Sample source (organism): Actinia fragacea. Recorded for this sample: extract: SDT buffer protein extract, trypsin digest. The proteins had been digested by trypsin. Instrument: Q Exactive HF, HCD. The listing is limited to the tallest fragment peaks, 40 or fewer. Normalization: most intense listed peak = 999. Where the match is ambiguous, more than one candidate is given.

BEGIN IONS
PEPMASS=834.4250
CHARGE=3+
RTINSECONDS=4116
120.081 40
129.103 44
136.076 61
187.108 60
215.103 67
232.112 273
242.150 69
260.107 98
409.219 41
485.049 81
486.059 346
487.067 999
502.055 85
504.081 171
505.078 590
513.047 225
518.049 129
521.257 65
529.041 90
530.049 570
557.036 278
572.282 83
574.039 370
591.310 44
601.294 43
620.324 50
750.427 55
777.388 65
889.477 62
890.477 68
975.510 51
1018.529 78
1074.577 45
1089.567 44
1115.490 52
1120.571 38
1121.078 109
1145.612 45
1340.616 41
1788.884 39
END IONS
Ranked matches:
#1 HSAIYPTESELQAVQNIVSASEK	0.90
Monoisotopic mass: 2500.2445 Da | Precursor mass error: +3.4 ppm | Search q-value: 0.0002
Peak annotations: 129.103: y1-H2O+ | 136.076: imm Y | 409.219: b4+ | 521.257: y5+ | 572.282: b5+ | 620.324: y6+ | 975.510: y9+ | 1074.577: y10+ | 1115.490: b10+ | 1145.612: y11+